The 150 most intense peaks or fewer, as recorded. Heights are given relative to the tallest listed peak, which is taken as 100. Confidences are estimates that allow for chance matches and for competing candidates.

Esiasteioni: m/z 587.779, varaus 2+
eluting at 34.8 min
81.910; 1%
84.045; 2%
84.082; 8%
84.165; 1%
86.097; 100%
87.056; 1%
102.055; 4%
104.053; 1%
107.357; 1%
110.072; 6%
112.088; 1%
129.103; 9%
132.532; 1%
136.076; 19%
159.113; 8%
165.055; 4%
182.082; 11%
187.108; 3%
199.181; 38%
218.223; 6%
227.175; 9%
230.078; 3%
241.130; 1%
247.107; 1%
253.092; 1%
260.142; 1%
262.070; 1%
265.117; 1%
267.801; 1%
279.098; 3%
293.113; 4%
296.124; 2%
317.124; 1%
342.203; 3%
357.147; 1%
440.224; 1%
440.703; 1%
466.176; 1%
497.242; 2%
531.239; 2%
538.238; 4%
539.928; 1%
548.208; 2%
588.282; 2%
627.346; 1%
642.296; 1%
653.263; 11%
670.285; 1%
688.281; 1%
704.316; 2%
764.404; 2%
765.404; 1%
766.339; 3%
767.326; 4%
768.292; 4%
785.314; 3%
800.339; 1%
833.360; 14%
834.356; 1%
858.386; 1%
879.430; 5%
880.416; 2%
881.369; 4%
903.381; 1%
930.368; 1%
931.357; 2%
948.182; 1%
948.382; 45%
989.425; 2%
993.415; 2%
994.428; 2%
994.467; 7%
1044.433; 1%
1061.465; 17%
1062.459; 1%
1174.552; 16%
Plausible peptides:
  ILDERHDNY [99%]
Modifications: none | Monoisotopic mass: 1173.5415 Da | Matched intensity: 75% | Backbone bonds with an ion: 8 of 8 | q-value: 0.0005
Matched peaks:
* 84.05 = imm(E-H2O)
* 86.10 = imm(L/I)
* 87.06 = imm(N)
* 102.06 = imm(E)
* 110.07 = imm(H)
* 112.09 = imm(R-NH3)
* 136.08 = imm(Y)
* 182.08 = y1
* 199.18 = a2
* 227.18 = b2
* 230.08 = int DN
* 253.09 = int HD
* 279.10 = y2-NH3
* 296.12 = y2
* 342.20 = b3
* 440.22 = b7^2
* 466.18 = y7-NH3^2
* 497.24 = b8^2
* 531.24 = y8^2
* 538.24 = int DERH
* 548.21 = y4
* 627.35 = b5
* 704.32 = y5
* 764.40 = b6
* 765.40 = b6 M+1
* 833.36 = y6
* 834.36 = y6 M+1
* 879.43 = b7
* 930.37 = y7-H2O
* 931.36 = y7-NH3
* 948.38 = y7
* 1044.43 = y8-NH3
* 1061.47 = y8
* 1062.46 = y8 M+1
* 1174.55 = precursor

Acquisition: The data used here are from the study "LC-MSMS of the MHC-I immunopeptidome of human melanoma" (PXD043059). The sample was prepared from Homo sapiens. The sample: extract: MHC class I immunoprecipitated peptides. Enzyme: none (no digestion step). Acquired on orbitrap.